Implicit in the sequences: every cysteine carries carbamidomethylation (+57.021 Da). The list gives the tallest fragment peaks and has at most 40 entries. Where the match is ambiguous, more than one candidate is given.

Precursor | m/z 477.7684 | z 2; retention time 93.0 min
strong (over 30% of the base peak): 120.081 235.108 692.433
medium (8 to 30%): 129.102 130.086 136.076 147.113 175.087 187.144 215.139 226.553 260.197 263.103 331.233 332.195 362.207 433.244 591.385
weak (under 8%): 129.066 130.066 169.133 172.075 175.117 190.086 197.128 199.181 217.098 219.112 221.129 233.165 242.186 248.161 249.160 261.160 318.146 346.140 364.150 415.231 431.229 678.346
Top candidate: DFTLFALK
Confidence: high, 99%
Also possible: -
Molecular formula: C47H71N9O12 | Monoisotopic mass: 953.5222 Da | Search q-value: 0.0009 | Taxon: Fervidobacterium pennivorans
Ion assignments: 147.113 y1, 260.197 y2, 331.233 y3, 591.385 y5, 692.433 y6, 263.103 b2, 364.150 b3, 129.102 y1-H2O, 130.086 y1-NH3, 242.186 y2-H2O, 346.140 b3-H2O, 235.108 a2, 187.144 internal-TL-CO, 197.128 internal-TL-H2O, 215.139 internal-TL, 219.112 internal-FA, 233.165 internal-LF-CO, 261.160 internal-LF, 332.195 internal-LFA, 362.207 internal-FTL, 433.244 internal-TLFA, 120.081 immonium F

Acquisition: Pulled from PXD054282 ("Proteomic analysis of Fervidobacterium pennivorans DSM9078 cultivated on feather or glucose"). Organism: Fervidobacterium pennivorans DSM 9078. Sample details: strain: DSM 9078; genome: CP003260. Enzyme: trypsin. What were the spectra measured on? Orbitrap Exploris 480.